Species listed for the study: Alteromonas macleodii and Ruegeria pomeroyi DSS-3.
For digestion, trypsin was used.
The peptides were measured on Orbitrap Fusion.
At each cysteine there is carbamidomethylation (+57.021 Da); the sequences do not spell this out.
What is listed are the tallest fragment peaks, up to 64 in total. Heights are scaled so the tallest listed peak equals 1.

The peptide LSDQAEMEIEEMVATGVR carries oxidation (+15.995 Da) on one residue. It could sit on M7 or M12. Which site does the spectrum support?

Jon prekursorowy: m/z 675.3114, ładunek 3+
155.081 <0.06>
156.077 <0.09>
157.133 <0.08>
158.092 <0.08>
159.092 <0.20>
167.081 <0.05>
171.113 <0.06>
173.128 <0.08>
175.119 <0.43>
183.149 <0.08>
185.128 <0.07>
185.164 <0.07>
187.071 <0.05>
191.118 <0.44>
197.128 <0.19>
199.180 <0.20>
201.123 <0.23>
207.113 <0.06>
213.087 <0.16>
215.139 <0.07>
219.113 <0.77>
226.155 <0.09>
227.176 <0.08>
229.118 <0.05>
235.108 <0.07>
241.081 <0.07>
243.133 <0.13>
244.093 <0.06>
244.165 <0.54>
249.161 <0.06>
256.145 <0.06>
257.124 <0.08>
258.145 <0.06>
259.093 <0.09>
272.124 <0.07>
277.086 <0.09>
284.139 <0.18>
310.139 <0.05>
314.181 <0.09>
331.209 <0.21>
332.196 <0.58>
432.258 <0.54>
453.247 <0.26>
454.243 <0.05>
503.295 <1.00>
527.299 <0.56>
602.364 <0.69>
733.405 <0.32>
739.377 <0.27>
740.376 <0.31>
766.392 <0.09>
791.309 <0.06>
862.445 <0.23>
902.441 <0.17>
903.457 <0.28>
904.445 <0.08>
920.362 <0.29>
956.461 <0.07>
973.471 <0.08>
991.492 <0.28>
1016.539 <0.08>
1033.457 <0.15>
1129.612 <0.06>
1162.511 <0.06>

M7 bears the modification, and the peptide is LSDQAEM[+15.9949]EIEEMVATGVR. Putting the modification on M7 matches y7 at 733.405, b8 at 920.362 and y9 at 991.492; putting it on M12 does not.

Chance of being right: 0.99
Assignments:
* 175.119 = y1
* 331.209 = y3
* 432.258 = y4
* 503.295 = y5
* 602.364 = y6
* 733.405 = y7
* 862.445 = y8
* 991.492 = y9
* 201.123 = b2
* 920.362 = b8
* 1033.457 = b9
* 1162.511 = b10
* 158.092 = y1-NH3
* 314.181 = y3-NH3
* 973.471 = y9-H2O
* 173.128 = a2
* 258.145 = TGV internal